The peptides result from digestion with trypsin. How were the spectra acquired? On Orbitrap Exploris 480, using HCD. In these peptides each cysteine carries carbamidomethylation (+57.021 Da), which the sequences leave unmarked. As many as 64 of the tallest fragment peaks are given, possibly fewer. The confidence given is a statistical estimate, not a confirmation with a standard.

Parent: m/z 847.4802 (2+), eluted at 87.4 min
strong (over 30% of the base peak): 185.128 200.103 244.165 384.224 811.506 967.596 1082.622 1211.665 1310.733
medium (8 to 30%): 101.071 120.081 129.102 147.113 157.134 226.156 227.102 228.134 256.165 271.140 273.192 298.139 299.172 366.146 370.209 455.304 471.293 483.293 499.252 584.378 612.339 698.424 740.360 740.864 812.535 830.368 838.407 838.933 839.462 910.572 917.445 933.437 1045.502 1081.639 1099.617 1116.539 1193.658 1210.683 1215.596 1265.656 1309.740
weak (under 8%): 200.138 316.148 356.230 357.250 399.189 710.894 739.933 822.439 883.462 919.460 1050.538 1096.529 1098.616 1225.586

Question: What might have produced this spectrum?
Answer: IAAQVEN[+0.9840]GVLNINLPK
Estimated confidence: 99%
Competing matches: none in contention

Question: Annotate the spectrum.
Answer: y1 147.113; y2 244.165; y3 357.250; y4 471.293; y5 584.378; y6 698.424; y7 811.506; y8 910.572; y9 967.596; y10 1082.622; y11 1211.665; y12 1310.733; b2 185.128; b3 256.165; b4 384.224; b5 483.293; b6 612.339; b9 883.462; y1-H2O 129.102; y2-H2O 226.156; y11-H2O 1193.658; y13-H2O 2+ 710.894; a2 157.134; a4 356.230; int. AQ 200.103; int. QV-CO 200.138; int. QV 228.134; int. AAQ 271.140; int. AQV 299.172; int. AAQV 370.209; Q immonium 101.071

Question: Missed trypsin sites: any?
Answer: None.

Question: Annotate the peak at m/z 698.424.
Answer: You are looking at y6 at m/z 698.424, which corresponds to the last 6 residues (NINLPK), charge 1+.